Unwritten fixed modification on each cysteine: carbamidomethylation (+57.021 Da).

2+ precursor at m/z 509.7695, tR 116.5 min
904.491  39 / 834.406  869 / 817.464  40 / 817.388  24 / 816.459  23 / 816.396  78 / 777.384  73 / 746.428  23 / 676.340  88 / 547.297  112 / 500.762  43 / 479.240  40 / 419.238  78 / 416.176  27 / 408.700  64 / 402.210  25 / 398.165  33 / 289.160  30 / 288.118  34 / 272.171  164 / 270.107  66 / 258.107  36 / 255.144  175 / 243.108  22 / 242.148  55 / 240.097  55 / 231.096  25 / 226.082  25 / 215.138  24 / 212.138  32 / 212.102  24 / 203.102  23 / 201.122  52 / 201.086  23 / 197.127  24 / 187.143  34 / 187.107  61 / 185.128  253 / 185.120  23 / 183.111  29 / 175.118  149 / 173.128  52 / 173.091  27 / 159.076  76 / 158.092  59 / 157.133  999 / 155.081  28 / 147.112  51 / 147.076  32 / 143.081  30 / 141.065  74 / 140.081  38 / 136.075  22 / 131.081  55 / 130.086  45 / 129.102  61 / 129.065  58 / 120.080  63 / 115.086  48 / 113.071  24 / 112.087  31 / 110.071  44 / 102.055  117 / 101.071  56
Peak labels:
m/z 157.13: a2
m/z 834.41: y7
m/z 185.13: b2
m/z 255.14: y2-NH3
m/z 272.17: y2
m/z 175.12: y1
m/z 102.06: immonium E
m/z 547.30: y4
m/z 676.34: y5
m/z 816.40: y7-H2O
m/z 419.24: y3
m/z 159.08: int. GT
m/z 141.07: int. GT-H2O
m/z 777.38: y6
m/z 270.11: int. GTE-H2O
m/z 408.70: y7-H2O(2+)
m/z 120.08: immonium F
m/z 158.09: y1-NH3
m/z 101.07: immonium Q
m/z 240.10: int. EQ-H2O
m/z 131.08: int. GT-CO
m/z 242.15: b3
m/z 500.76: precursor-H2O(2+)
m/z 258.11: int. EQ
m/z 288.12: int. GTE
m/z 112.09: immonium R-NH3
m/z 416.18: int. GTEQ
m/z 402.21: y3-NH3
m/z 231.10: int. TE
m/z 203.10: int. TE-CO
Top candidate: AIGTEQFPR
Estimated confidence: 99%
Calculated monoisotopic mass: 1017.5243 Da
Mass error: +0.1 ppm
Bond coverage: 7 of 8
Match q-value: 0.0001
Measured neutral mass: 1017.524 Da
Stretches of unproven order: A1-I2

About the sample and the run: Origin (species): Brugia malayi. Conditions of this sample: material: whole worms; time: adult male; treatment: PNGase F deglycosylation in 18O water; extract: total tryptic peptides (no enrichment). Protease used: trypsin. The mass spectrometer used for acquisition was Q Exactive.